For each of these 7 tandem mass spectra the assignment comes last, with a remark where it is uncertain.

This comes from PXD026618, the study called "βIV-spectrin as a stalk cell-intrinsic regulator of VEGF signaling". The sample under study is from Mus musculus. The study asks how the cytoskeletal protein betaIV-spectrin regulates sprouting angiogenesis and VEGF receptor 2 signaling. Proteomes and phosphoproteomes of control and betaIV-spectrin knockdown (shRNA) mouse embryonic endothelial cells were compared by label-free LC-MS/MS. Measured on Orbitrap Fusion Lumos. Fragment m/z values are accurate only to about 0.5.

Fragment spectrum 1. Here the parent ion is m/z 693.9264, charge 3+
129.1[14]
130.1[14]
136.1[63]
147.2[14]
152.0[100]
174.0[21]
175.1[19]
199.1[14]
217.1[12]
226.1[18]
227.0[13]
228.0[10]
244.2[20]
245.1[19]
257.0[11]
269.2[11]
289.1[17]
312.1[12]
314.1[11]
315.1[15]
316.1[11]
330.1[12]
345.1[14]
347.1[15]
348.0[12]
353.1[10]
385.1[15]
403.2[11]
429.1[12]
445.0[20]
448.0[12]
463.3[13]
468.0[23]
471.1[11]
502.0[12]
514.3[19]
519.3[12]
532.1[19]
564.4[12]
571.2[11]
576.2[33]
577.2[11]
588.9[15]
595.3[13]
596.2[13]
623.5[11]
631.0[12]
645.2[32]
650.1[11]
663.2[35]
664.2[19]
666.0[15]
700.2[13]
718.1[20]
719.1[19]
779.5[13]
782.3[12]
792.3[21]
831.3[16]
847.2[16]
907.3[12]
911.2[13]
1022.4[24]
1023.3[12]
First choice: FS[Phospho]GEEGEIEDDESGTENR
Confidence: confident, 99%
Fragment assignments:
129.1[14] [?]
130.1[14] [?]
136.1[63] [?]
147.2[14] [?]
152.0[100] [?]
174.0[21] [?]
175.1[19] [y1]
199.1[14] [?]
217.1[12] [b2-H3PO4]
226.1[18] [?]
227.0[13] [?]
228.0[10] [?]
244.2[20] [?]
245.1[19] [?]
257.0[11] [?]
269.2[11] [?]
289.1[17] [y2]
312.1[12] [?]
314.1[11] [?]
315.1[15] [b2]
316.1[11] [?]
330.1[12] [?]
345.1[14] [?]
347.1[15] [?]
348.0[12] [?]
353.1[10] [?]
385.1[15] [?]
403.2[11] [b4-H3PO4]
429.1[12] [?]
445.0[20] [?]
448.0[12] [?]
463.3[13] [?]
468.0[23] [?]
471.1[11] [?]
502.0[12] [?]
514.3[19] [?]
519.3[12] [y4]
532.1[19] [?]
564.4[12] [?]
571.2[11] [?]
576.2[33] [y5 or y10^2]
577.2[11] [?]
588.9[15] [?]
595.3[13] [?]
596.2[13] [?]
623.5[11] [?]
631.0[12] [?]
645.2[32] [b11^2]
650.1[11] [?]
663.2[35] [y6]
664.2[19] [y6 13C]
666.0[15] [?]
700.2[13] [b12-H2O^2]
718.1[20] [?]
719.1[19] [?]
779.5[13] [?]
782.3[12] [?]
792.3[21] [y7]
831.3[16] [b8-H3PO4]
847.2[16] [b16-H3PO4^2]
907.3[12] [y8]
911.2[13] [?]
1022.4[24] [y9]
1023.3[12] [y9 13C]

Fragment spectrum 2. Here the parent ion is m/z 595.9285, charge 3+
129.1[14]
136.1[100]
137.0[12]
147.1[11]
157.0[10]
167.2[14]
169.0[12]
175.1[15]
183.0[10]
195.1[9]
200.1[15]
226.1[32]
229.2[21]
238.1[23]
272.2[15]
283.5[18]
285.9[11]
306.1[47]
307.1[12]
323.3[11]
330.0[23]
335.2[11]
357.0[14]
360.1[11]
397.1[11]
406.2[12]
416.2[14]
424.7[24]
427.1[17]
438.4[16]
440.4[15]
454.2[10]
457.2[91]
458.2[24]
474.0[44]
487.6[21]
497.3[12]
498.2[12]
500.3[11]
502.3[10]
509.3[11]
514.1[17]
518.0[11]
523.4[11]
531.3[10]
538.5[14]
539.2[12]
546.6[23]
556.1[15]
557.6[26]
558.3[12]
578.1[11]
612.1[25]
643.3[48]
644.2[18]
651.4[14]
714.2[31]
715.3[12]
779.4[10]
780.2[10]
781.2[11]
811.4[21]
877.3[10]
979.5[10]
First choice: RNSSS[Phospho]PVS[Phospho]PASVPGQR
Confidence: tentative, 55%
Close rivals: RNS[Phospho]SSPVS[Phospho]PASVPGQR - doubtful, 25%; RNSS[Phospho]SPVS[Phospho]PASVPGQR - doubtful, 15%
Localization is not certain.
Fragment assignments (top candidate):
129.1[14] [a1]
136.1[100] [b2^2]
137.0[12] [?]
147.1[11] [?]
157.0[10] [y1-H2O]
167.2[14] [?]
169.0[12] [?]
175.1[15] [y1]
183.0[10] [?]
195.1[9] [?]
200.1[15] [?]
226.1[32] [?]
229.2[21] [y4^2]
238.1[23] [?]
272.2[15] [?]
283.5[18] [?]
285.9[11] [?]
306.1[47] [b6-H3PO4^2]
307.1[12] [?]
323.3[11] [?]
330.0[23] [?]
335.2[11] [?]
357.0[14] [?]
360.1[11] [y3]
397.1[11] [?]
406.2[12] [y8^2]
416.2[14] [?]
424.7[24] [?]
427.1[17] [b4-H2O]
438.4[16] [?]
440.4[15] [?]
454.2[10] [?]
457.2[91] [y4]
458.2[24] [y4 13C]
474.0[44] [?]
487.6[21] [b9-H3PO4^2]
497.3[12] [?]
498.2[12] [?]
500.3[11] [?]
502.3[10] [?]
509.3[11] [?]
514.1[17] [b5-H3PO4]
518.0[11] [?]
523.4[11] [b10-H3PO4^2]
531.3[10] [?]
538.5[14] [?]
539.2[12] [y10^2 or y5-NH3]
546.6[23] [?]
556.1[15] [y5]
557.6[26] [?]
558.3[12] [?]
578.1[11] [?]
612.1[25] [b5]
643.3[48] [y6]
644.2[18] [y6 13C]
651.4[14] [?]
714.2[31] [y7]
715.3[12] [y7 13C]
779.4[10] [?]
780.2[10] [?]
781.2[11] [?]
811.4[21] [y8]
877.3[10] [b8-H3PO4]
979.5[10] [?]

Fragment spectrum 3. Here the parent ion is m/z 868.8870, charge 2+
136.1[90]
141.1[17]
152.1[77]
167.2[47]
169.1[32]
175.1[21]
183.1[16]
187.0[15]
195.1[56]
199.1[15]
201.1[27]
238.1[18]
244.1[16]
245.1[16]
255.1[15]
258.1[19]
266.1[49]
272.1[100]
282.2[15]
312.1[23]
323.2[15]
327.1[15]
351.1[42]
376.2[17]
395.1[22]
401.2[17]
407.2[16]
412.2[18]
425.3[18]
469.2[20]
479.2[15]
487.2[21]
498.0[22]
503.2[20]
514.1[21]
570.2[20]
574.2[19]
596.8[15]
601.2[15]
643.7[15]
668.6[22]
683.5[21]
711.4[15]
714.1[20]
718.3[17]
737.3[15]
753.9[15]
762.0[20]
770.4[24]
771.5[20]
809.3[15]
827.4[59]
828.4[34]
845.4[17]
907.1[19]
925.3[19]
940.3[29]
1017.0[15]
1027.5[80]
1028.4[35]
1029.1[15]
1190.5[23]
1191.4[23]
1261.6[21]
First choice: LS[Phospho]PAYSLGSLTGAS[Phospho]PR
Confidence: fairly confident, 95%
Close rivals: LS[Phospho]PAYSLGSLT[Phospho]GASPR - doubtful, 5%
Localization is not certain.
Fragment assignments (top candidate):
136.1[90] [imm(Y)]
141.1[17] [?]
152.1[77] [?]
167.2[47] [?]
169.1[32] [?]
175.1[21] [y1]
183.1[16] [b2-H3PO4]
187.0[15] [?]
195.1[56] [?]
199.1[15] [?]
201.1[27] [?]
238.1[18] [?]
244.1[16] [?]
245.1[16] [?]
255.1[15] [y2-NH3]
258.1[19] [?]
266.1[49] [?]
272.1[100] [y2]
282.2[15] [?]
312.1[23] [?]
323.2[15] [?]
327.1[15] [?]
351.1[42] [b4-H3PO4]
376.2[17] [?]
395.1[22] [?]
401.2[17] [?]
407.2[16] [?]
412.2[18] [y4-H3PO4]
425.3[18] [?]
469.2[20] [y5-H3PO4]
479.2[15] [?]
487.2[21] [?]
498.0[22] [?]
503.2[20] [?]
514.1[21] [?]
570.2[20] [y6-H3PO4]
574.2[19] [?]
596.8[15] [?]
601.2[15] [b6-H3PO4]
643.7[15] [?]
668.6[22] [?]
683.5[21] [y7-H3PO4]
711.4[15] [?]
714.1[20] [?]
718.3[17] [?]
737.3[15] [?]
753.9[15] [?]
762.0[20] [?]
770.4[24] [y8-H3PO4]
771.5[20] [?]
809.3[15] [?]
827.4[59] [y9-H3PO4]
828.4[34] [y9-H3PO4 13C]
845.4[17] [?]
907.1[19] [?]
925.3[19] [y9]
940.3[29] [?]
1017.0[15] [?]
1027.5[80] [y11-H3PO4]
1028.4[35] [y11-H3PO4 13C]
1029.1[15] [?]
1190.5[23] [y12-H3PO4]
1191.4[23] [?]
1261.6[21] [y13-H3PO4]

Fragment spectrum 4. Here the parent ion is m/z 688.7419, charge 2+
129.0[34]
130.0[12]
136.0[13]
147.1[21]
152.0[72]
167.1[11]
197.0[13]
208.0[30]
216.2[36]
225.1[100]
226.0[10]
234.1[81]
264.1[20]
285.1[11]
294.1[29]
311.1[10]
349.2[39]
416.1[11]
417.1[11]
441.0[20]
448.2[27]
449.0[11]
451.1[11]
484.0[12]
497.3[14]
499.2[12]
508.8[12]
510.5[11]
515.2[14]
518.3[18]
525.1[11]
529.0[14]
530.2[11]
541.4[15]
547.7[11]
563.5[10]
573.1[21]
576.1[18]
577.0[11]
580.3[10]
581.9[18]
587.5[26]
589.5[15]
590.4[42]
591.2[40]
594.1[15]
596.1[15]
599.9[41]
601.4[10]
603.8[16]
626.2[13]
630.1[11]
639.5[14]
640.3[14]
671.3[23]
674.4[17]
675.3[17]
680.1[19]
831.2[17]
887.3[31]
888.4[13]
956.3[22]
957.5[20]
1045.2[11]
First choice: SHS[Phospho]GSS[Phospho]PEVDSK
Confidence: leaning, 65%
Close rivals: SHS[Phospho]GS[Phospho]SPEVDSK - doubtful, 30%
Localization is not certain.
Fragment assignments (top candidate):
129.0[34] [y1-H2O]
130.0[12] [?]
136.0[13] [?]
147.1[21] [y1]
152.0[72] [?]
167.1[11] [?]
197.0[13] [a2]
208.0[30] [?]
216.2[36] [?]
225.1[100] [b2]
226.0[10] [?]
234.1[81] [y2]
264.1[20] [?]
285.1[11] [?]
294.1[29] [b3-H3PO4]
311.1[10] [?]
349.2[39] [y3]
416.1[11] [?]
417.1[11] [?]
441.0[20] [?]
448.2[27] [y4]
449.0[11] [?]
451.1[11] [?]
484.0[12] [?]
497.3[14] [?]
499.2[12] [?]
508.8[12] [?]
510.5[11] [?]
515.2[14] [?]
518.3[18] [?]
525.1[11] [?]
529.0[14] [?]
530.2[11] [?]
541.4[15] [?]
547.7[11] [?]
563.5[10] [?]
573.1[21] [?]
576.1[18] [?]
577.0[11] [?]
580.3[10] [?]
581.9[18] [?]
587.5[26] [?]
589.5[15] [?]
590.4[42] [?]
591.2[40] [?]
594.1[15] [?]
596.1[15] [?]
599.9[41] [?]
601.4[10] [?]
603.8[16] [?]
626.2[13] [?]
630.1[11] [?]
639.5[14] [?]
640.3[14] [?]
671.3[23] [?]
674.4[17] [y6]
675.3[17] [?]
680.1[19] [?]
831.2[17] [b8-H3PO4]
887.3[31] [y9-H3PO4]
888.4[13] [y9-H3PO4 13C]
956.3[22] [?]
957.5[20] [?]
1045.2[11] [?]

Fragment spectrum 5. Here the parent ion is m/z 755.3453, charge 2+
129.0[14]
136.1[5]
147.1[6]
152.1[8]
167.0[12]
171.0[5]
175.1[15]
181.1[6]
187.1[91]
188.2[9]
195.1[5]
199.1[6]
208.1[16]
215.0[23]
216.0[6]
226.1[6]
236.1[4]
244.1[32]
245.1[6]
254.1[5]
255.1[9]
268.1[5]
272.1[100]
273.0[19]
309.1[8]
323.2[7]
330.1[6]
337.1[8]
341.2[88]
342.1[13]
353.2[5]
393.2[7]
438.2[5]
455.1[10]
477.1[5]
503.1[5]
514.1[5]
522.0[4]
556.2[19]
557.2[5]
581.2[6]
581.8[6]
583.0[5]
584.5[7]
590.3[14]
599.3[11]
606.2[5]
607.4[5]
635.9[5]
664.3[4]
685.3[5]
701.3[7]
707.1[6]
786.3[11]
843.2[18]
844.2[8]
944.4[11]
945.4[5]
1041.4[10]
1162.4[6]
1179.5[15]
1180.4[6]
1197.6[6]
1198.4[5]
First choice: TLSS[Phospho]PTGTETNPPK
Confidence: leaning, 70%
Close rivals: TLS[Phospho]SPTGTETNPPK - doubtful, 30%
Localization is not certain.
Fragment assignments (top candidate):
129.0[14] [y1-H2O]
136.1[5] [?]
147.1[6] [y1]
152.1[8] [?]
167.0[12] [?]
171.0[5] [?]
175.1[15] [?]
181.1[6] [?]
187.1[91] [a2]
188.2[9] [?]
195.1[5] [?]
199.1[6] [?]
208.1[16] [?]
215.0[23] [b2]
216.0[6] [?]
226.1[6] [y2-H2O]
236.1[4] [?]
244.1[32] [y2]
245.1[6] [?]
254.1[5] [?]
255.1[9] [?]
268.1[5] [?]
272.1[100] [?]
273.0[19] [?]
309.1[8] [?]
323.2[7] [y3-H2O]
330.1[6] [?]
337.1[8] [?]
341.2[88] [y3]
342.1[13] [?]
353.2[5] [?]
393.2[7] [?]
438.2[5] [y4-NH3]
455.1[10] [y4]
477.1[5] [?]
503.1[5] [?]
514.1[5] [?]
522.0[4] [?]
556.2[19] [y5]
557.2[5] [y5 13C]
581.2[6] [?]
581.8[6] [?]
583.0[5] [?]
584.5[7] [?]
590.3[14] [?]
599.3[11] [y12-H3PO4^2]
606.2[5] [?]
607.4[5] [?]
635.9[5] [?]
664.3[4] [?]
685.3[5] [y6]
701.3[7] [?]
707.1[6] [?]
786.3[11] [y7]
843.2[18] [y8]
844.2[8] [y8 13C]
944.4[11] [y9]
945.4[5] [y9 13C]
1041.4[10] [y10]
1162.4[6] [?]
1179.5[15] [?]
1180.4[6] [?]
1197.6[6] [y12-H3PO4]
1198.4[5] [y12-H3PO4 13C]

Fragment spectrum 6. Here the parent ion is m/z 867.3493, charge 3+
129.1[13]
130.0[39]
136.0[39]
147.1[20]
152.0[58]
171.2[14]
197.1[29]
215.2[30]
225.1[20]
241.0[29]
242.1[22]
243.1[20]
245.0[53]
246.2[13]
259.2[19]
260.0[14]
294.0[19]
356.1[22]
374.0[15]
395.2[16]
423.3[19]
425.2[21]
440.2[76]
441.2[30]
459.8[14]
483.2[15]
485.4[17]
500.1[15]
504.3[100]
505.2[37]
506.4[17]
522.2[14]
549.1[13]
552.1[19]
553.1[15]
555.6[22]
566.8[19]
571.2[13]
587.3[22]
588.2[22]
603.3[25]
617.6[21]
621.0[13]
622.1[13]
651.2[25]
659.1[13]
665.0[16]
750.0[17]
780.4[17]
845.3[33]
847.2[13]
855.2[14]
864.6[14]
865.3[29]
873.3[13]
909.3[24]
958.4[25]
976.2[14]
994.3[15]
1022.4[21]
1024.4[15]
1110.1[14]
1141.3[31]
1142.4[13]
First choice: ELS[Phospho]EES[Phospho]EDEELQLEEFPM[Oxidation]LK
Confidence: confident, 99%
Fragment assignments:
129.1[13] [y1-H2O]
130.0[39] [?]
136.0[39] [?]
147.1[20] [y1]
152.0[58] [?]
171.2[14] [?]
197.1[29] [?]
215.2[30] [a2]
225.1[20] [b2-H2O]
241.0[29] [?]
242.1[22] [?]
243.1[20] [?]
245.0[53] [?]
246.2[13] [?]
259.2[19] [?]
260.0[14] [?]
294.0[19] [?]
356.1[22] [?]
374.0[15] [?]
395.2[16] [?]
423.3[19] [?]
425.2[21] [?]
440.2[76] [?]
441.2[30] [?]
459.8[14] [?]
483.2[15] [?]
485.4[17] [?]
500.1[15] [?]
504.3[100] [y4]
505.2[37] [y4 13C]
506.4[17] [?]
522.2[14] [?]
549.1[13] [?]
552.1[19] [?]
553.1[15] [?]
555.6[22] [?]
566.8[19] [?]
571.2[13] [?]
587.3[22] [?]
588.2[22] [?]
603.3[25] [?]
617.6[21] [?]
621.0[13] [?]
622.1[13] [?]
651.2[25] [y5]
659.1[13] [?]
665.0[16] [?]
750.0[17] [?]
780.4[17] [y6]
845.3[33] [?]
847.2[13] [?]
855.2[14] [?]
864.6[14] [?]
865.3[29] [?]
873.3[13] [?]
909.3[24] [y7]
958.4[25] [?]
976.2[14] [?]
994.3[15] [?]
1022.4[21] [y8]
1024.4[15] [?]
1110.1[14] [b9-H3PO4]
1141.3[31] [?]
1142.4[13] [?]

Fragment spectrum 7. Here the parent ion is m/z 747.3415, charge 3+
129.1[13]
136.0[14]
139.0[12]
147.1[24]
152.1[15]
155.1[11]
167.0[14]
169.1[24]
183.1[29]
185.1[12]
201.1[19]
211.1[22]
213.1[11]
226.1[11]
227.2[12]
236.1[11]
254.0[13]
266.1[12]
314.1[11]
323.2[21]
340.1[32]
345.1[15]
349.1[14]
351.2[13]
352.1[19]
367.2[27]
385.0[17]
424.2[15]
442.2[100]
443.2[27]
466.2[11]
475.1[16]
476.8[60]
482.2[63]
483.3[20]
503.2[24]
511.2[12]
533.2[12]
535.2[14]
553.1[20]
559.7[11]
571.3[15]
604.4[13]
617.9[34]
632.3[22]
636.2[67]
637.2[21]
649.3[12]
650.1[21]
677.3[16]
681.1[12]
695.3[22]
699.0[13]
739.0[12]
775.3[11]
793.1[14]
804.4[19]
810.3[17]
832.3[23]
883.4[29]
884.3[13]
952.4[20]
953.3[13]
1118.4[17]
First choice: SSPPATDPGPVPSS[Phospho]PSQEPPTK
Confidence: leaning, 75%
Close rivals: SSPPATDPGPVPSSPS[Phospho]QEPPTK - doubtful, 15%; SSPPATDPGPVPS[Phospho]SPSQEPPTK - doubtful, 5%
Localization is not certain.
Fragment assignments (top candidate):
129.1[13] [y1-H2O]
136.0[14] [?]
139.0[12] [?]
147.1[24] [y1]
152.1[15] [?]
155.1[11] [?]
167.0[14] [?]
169.1[24] [?]
183.1[29] [?]
185.1[12] [?]
201.1[19] [?]
211.1[22] [?]
213.1[11] [?]
226.1[11] [?]
227.2[12] [?]
236.1[11] [?]
254.0[13] [b3-H2O]
266.1[12] [?]
314.1[11] [?]
323.2[21] [?]
340.1[32] [?]
345.1[15] [y3]
349.1[14] [?]
351.2[13] [b4-H2O]
352.1[19] [?]
367.2[27] [?]
385.0[17] [?]
424.2[15] [y4-H2O]
442.2[100] [y4]
443.2[27] [y4 13C]
466.2[11] [?]
475.1[16] [?]
476.8[60] [y9-H3PO4^2]
482.2[63] [?]
483.3[20] [?]
503.2[24] [?]
511.2[12] [?]
533.2[12] [?]
535.2[14] [?]
553.1[20] [?]
559.7[11] [?]
571.3[15] [y5]
604.4[13] [?]
617.9[34] [y11^2]
632.3[22] [?]
636.2[67] [?]
637.2[21] [?]
649.3[12] [?]
650.1[21] [?]
677.3[16] [?]
681.1[12] [?]
695.3[22] [?]
699.0[13] [?]
739.0[12] [?]
775.3[11] [?]
793.1[14] [y15^2]
804.4[19] [?]
810.3[17] [b9]
832.3[23] [?]
883.4[29] [y8]
884.3[13] [y8 13C]
952.4[20] [y9-H3PO4]
953.3[13] [y9-H3PO4 13C]
1118.4[17] [?]